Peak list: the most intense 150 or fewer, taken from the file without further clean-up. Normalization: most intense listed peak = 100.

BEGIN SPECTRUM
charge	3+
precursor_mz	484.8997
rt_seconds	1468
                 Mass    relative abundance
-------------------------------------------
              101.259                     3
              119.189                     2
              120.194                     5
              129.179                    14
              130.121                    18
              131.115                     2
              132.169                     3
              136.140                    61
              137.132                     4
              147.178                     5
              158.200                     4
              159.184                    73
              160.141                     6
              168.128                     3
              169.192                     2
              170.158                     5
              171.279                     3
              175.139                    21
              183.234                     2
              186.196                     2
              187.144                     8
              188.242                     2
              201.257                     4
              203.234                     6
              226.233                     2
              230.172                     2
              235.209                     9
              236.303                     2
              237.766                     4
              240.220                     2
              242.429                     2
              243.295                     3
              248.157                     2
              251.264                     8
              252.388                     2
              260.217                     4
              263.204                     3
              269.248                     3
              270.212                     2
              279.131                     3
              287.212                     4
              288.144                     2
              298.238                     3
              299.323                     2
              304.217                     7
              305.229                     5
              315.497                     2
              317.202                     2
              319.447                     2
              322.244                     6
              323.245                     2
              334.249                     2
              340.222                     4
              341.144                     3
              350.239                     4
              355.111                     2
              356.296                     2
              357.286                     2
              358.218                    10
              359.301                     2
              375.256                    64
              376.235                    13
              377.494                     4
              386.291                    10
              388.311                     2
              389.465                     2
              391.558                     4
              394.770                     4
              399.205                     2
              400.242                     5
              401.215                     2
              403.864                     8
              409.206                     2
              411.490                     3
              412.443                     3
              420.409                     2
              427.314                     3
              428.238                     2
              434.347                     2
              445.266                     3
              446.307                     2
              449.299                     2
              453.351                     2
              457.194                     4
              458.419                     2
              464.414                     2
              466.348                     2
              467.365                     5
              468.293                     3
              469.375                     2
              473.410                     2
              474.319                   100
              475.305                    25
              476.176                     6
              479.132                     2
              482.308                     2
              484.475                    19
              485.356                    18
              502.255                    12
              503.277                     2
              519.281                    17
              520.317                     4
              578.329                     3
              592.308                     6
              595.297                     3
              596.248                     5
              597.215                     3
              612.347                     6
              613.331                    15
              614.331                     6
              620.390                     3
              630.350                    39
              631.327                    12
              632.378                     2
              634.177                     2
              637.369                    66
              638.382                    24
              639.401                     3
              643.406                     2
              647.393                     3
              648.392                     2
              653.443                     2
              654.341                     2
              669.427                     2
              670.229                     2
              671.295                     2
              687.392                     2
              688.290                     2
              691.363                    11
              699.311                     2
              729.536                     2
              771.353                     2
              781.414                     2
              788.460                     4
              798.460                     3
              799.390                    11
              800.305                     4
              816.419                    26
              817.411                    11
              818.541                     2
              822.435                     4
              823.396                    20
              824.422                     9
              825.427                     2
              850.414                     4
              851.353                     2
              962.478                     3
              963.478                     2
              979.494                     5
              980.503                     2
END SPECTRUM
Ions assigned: y(6) (823.396); b(3)-NH3 (341.144)
Possible sequences:
  KNDSGQWYVAER [toss-up]
Neutral mass: 1451.677 Da

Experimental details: Conditions of this sample: run type: standard. The fragments were produced by HCD. These are synthetic peptides, not a digest.